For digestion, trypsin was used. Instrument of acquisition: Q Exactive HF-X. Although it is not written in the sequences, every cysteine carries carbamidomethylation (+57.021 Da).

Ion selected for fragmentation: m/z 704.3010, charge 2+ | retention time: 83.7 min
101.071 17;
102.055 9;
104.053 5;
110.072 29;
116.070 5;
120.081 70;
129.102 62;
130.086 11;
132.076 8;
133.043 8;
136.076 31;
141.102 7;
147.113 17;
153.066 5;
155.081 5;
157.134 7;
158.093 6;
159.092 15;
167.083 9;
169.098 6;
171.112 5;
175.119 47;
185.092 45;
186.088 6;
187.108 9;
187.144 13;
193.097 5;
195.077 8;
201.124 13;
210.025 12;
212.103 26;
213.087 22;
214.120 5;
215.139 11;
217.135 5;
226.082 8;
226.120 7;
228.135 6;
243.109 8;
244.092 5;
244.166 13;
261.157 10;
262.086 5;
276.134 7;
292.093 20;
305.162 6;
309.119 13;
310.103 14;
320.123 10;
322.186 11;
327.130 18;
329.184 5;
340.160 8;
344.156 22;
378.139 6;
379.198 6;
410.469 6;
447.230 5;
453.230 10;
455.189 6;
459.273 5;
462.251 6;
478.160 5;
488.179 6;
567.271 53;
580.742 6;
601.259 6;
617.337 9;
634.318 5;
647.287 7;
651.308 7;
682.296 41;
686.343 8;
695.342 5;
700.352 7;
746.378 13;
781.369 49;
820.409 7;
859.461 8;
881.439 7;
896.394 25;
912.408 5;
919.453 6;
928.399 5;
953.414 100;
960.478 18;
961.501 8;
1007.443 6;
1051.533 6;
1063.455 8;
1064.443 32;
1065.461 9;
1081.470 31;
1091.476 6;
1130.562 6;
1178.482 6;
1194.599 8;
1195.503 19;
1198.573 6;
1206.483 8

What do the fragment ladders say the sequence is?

The precursor m/z of 704.3010 at charge 2+ translates to a neutral mass of 1406.587 Da.

y series from the C-terminal end, starting value H2O + H+ (19.018):
y1 175.119: +156.101 = R
y2 322.186: +147.067 = F
y3 453.230: +131.044 = M
y4 567.271: +114.041 = N
y5 682.296: +115.025 = D
y6 781.369: +99.073 = V
y7 896.394: +115.025 = D
y8 953.414: +57.020 = G
y9 1081.470: +128.056 = Q
What remains between the final y ion and the whole peptide (MH+)? 326.12 = a mass that would fit Y + Y

b ladder from the N-terminus, baseline proton = 1.007:
b2 213.087: +212.080 = possibly D + P
b3 327.130: +114.043 = N
b4 455.189: +128.059 = Q

These singly charged ions give only part of the sequence: [gap 212.080]NQGDVDNMFR.

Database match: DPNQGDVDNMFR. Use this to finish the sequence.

DP weighs 212.080, for the gap of 212.080.
The whole peptide comes to 1406.588 Da, against 1406.587 measured.

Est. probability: 99%
Ions assigned:
| m/z | ion |
|---|---|
| 175.119 | y1+ |
| 322.186 | y2+ |
| 453.230 | y3+ |
| 567.271 | y4+ |
| 682.296 | y5+ |
| 781.369 | y6+ |
| 896.394 | y7+ |
| 953.414 | y8+ |
| 1081.470 | y9+ |
| 213.087 | b2+ |
| 327.130 | b3+ |
| 455.189 | b4+ |
| 158.093 | y1-NH3+ |
| 305.162 | y2-NH3+ |
| 1063.455 | y9-H2O+ |
| 1064.443 | y9-NH3+ |
| 1178.482 | y10-NH3+ |
| 195.077 | b2-H2O+ |
| 309.119 | b3-H2O+ |
| 310.103 | b3-NH3+ |
| 185.092 | a2+ |
| 186.088 | QG internal |
| 212.103 | PN internal |
| 243.109 | NQ internal |
| 340.160 | PNQ internal |
| 101.071 | immonium Q |
| 104.053 | immonium M |
| 120.081 | immonium F |